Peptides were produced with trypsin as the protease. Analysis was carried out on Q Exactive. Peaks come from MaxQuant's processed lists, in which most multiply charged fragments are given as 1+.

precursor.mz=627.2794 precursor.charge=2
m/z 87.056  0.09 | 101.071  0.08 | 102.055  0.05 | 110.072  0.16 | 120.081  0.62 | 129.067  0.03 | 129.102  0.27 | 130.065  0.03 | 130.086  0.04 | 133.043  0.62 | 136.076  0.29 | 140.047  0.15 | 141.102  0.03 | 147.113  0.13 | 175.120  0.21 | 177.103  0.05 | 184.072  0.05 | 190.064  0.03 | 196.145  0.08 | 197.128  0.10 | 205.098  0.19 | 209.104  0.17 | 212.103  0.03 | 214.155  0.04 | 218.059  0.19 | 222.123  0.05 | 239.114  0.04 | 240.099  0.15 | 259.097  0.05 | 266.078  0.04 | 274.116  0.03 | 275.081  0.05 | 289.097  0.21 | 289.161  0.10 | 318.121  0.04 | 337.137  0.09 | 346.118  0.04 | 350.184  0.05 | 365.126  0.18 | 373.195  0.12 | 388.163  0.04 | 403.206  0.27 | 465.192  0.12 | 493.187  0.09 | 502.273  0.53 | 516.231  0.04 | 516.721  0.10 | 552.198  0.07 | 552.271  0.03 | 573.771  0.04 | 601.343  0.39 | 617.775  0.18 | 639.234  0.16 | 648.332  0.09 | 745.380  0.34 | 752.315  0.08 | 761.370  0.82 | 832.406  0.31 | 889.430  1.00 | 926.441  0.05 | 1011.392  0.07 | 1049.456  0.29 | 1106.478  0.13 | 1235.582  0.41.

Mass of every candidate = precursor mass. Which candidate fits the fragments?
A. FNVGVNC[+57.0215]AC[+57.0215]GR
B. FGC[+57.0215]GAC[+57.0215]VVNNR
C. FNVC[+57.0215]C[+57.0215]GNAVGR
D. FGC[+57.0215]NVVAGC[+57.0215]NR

Selected: B, FGC[+57.0215]GAC[+57.0215]VVNNR. Matched ions (b and y): 2 for A, 13 for B, 2 for C and 7 for D.

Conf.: 99%
Fragment assignments: N immonium 87.06, internal GA-CO 101.07, F immonium 120.08, internal GA 129.07, C(cam) immonium 133.04, y1 175.12, a2 177.10, internal GC[+57.0215]-CO 190.06, b2 205.10, internal GC[+57.0215] 218.06, internal GC[+57.0215]G 275.08, internal C[+57.0215]GA 289.10, y2 289.16, a3 337.14, internal GC[+57.0215]GA 346.12, b3 365.13, internal GAC[+57.0215]V 388.16, y3 403.21, a5 465.19, b5 493.19, y4 502.27, y9-NH3(2+) 516.72, y5 601.34, y6 761.37, y7 832.41, y8 889.43, y9 1049.46, y10 1106.48